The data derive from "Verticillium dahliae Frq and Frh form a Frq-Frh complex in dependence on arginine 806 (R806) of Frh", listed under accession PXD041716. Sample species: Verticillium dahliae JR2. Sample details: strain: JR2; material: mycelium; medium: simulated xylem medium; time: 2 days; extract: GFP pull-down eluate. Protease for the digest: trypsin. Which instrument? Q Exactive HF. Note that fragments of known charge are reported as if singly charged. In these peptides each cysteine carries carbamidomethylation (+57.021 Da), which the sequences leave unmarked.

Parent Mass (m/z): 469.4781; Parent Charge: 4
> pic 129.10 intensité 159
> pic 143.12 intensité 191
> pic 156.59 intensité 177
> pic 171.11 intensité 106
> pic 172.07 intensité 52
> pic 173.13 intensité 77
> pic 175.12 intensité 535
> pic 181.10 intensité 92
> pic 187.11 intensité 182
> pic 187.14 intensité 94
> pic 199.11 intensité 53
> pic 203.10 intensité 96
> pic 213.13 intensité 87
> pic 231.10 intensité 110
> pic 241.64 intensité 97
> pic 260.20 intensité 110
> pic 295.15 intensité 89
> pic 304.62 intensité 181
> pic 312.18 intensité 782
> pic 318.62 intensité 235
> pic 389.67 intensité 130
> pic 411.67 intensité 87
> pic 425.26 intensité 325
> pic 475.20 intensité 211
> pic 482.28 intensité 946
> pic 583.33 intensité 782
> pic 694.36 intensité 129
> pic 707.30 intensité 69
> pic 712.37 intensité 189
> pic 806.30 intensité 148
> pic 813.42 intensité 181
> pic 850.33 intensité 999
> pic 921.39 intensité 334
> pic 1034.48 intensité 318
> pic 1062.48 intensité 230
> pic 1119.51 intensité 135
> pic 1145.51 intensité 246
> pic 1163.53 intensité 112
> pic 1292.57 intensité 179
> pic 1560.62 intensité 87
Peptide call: GNPTVEVDVLTETGLHR with a calcium ion in place of two protons (+37.947 Da); the site is not settled (0.90)
Source protein: Enolase (BJF96_g7533, A0A2J8FR21)
Residues: 16-32
Taxon: Verticillium dahliae
Neutral mass: 1873.883 Da
Explained peaks: 143.12 int(GL-CO); 156.59 y2²⁺; 171.11 int(GL); 172.07 b2; 175.12 y1; 181.10 int(PT-H2O); 199.11 int(PT); 203.10 int(TE-CO); 213.13 y3²⁺; 231.10 int(TE); 241.64 y4²⁺; 295.15 y2-NH3; 312.18 y2; 425.26 y3; 482.28 y4; 583.33 y5; 694.36 y6-H2O; 712.37 y6; 813.42 y7; 850.33 b8; 1034.48 a10; 1062.48 b10; 1145.51 b11-H2O; 1163.53 b11; 1292.57 b12